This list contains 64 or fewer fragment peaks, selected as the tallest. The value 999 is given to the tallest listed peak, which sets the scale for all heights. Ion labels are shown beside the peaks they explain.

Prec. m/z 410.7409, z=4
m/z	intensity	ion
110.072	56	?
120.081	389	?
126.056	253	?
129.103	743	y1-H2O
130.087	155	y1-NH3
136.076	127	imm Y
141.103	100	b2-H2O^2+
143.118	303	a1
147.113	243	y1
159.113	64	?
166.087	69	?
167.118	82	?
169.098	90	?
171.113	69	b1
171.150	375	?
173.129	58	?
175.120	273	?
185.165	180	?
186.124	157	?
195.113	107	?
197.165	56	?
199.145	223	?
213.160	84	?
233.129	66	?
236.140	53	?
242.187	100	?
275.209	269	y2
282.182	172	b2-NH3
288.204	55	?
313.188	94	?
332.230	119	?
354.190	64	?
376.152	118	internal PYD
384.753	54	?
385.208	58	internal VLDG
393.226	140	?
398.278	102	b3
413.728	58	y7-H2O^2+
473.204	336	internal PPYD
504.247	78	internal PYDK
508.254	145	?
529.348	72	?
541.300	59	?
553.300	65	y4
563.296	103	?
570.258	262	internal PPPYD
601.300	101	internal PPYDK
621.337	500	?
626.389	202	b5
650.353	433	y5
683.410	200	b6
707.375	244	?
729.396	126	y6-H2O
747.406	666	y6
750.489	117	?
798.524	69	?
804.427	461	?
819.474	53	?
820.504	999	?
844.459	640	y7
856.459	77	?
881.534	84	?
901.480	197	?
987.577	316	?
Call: (cam)-LKVLDGIPPPYDKK
Confidence: 65%
Competing matches: LK(cam)VLDGIPPPYDKK (5%)
The doubt is over which residue is modified.
Measured neutral mass: 1638.934 Da

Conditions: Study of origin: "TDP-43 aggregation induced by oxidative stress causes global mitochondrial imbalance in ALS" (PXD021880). The sample under study is from Mus musculus. Proteins were digested with trypsin. Acquisition was done on Q Exactive HF. Peaks come from MaxQuant's processed lists, in which most multiply charged fragments are given as 1+.